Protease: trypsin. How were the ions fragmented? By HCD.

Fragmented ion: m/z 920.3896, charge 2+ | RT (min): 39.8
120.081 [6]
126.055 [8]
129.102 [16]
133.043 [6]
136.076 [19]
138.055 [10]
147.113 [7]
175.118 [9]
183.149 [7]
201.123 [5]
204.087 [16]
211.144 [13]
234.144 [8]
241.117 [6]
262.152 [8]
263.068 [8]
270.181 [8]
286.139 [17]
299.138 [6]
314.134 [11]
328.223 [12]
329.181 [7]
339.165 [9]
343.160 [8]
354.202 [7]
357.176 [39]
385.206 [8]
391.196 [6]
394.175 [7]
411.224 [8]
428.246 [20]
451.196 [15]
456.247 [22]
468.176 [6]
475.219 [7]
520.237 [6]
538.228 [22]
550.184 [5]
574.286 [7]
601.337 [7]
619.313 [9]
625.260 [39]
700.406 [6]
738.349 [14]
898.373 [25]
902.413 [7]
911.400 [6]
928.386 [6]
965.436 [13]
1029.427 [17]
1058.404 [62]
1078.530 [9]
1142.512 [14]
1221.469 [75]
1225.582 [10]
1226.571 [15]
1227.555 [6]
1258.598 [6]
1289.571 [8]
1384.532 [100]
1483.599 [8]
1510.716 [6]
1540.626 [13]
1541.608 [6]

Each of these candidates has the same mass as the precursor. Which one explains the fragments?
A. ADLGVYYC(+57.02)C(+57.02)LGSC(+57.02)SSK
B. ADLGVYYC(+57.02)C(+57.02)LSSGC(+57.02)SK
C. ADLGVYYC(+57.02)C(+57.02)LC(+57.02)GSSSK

Candidate B.

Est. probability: 0.99
Interpreted peaks:
- y1, 147.113
- y2, 234.144
- y3, 394.175
- y4, 451.196
- y5, 538.228
- y6, 625.260
- y7, 738.349
- y8, 898.373
- y9, 1058.404
- y10, 1221.469
- y11, 1384.532
- y12, 1483.599
- y13, 1540.626
- b4, 357.176
- b5, 456.247
- b6, 619.313
- y1-H2O, 129.102
- b4-H2O, 339.165
- a4, 329.181
- internal-LS, 201.123
- internal-LGV, 270.181
- internal-DLG, 286.139
- internal-DLGV, 385.206
- Imm-C(cam), 133.043
- Imm-Y, 136.076